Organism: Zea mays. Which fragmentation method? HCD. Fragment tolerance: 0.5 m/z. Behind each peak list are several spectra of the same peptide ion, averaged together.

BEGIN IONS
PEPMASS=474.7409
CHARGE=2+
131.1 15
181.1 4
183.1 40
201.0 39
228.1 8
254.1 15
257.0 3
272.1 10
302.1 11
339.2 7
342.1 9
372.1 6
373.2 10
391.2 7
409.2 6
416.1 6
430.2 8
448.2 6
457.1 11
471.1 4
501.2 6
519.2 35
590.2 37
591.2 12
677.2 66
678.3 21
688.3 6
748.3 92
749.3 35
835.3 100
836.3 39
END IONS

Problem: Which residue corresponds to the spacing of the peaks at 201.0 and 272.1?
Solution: Delta = 71.1; match: alanine (A) (residue mass 71.0).

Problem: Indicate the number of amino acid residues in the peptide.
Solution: 10 residues in total.

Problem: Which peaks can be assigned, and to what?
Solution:
519.2,y5
590.2,y6
677.2,y7
339.2,y7^2+
748.3,y8
835.3,y9
201.0,b2
272.1,b3
430.2,b5
302.1,y3-NH3
372.1,y4-H2O
373.2,y4-NH3
501.2,y5-H2O
409.2,y9-H2O^2+
183.1,b2-H2O
254.1,b3-H2O
342.1,b4-NH3
591.2,y6 13C
678.3,y7 13C
749.3,y8 13C
836.3,y9 13C

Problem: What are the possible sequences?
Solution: ISASAEASGR
Conf.: secure
Close rivals: nothing close

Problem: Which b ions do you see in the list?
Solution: b2, b3 and b5.